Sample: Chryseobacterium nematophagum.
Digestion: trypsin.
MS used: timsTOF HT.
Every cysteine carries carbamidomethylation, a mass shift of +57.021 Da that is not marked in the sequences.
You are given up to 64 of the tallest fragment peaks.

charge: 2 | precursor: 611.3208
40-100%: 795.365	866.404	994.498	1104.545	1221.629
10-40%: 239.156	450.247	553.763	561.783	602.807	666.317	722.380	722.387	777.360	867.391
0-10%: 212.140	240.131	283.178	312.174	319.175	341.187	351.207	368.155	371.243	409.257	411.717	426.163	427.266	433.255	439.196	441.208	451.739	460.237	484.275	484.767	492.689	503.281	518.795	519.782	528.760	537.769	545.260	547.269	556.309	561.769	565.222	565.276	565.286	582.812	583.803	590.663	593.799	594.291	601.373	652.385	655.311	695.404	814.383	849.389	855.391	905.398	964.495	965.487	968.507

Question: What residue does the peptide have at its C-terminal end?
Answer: Arginine [R].

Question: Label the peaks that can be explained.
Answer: {"b(4)-H2O": 409.26, "b(4)": 427.27, "y(4)": 450.25, "b(8)^2": 460.24, "y(5)-H2O": 547.27, "b(5)": 556.31, "y(10)^2": 561.78, "y(5)": 565.28, "p-NH3^2": 602.81, "y(6)": 666.32, "y(7)-H2O": 777.36, "y(7)": 795.37, "y(8)": 866.40, "y(9)": 994.50, "y(10)-H2O": 1104.55, "p": 1221.63}

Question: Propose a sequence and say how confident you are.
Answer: VQKAETDFAGR
P(correct): 0.99

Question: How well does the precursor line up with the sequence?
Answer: Error +9.9 ppm vs. calculated m/z 611.3148.

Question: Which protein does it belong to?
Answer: GLPGLI family protein (D1631_02685, A0A3M7TBW0), residues 139 to 149 (not unique: other genes encoding it, 1).

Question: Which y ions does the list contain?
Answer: y4, y5, y6, y7, y8, y9 and y10.

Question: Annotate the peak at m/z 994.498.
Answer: m/z 994.498 = y(9); the last 9 residues (KAETDFAGR), charge 1+.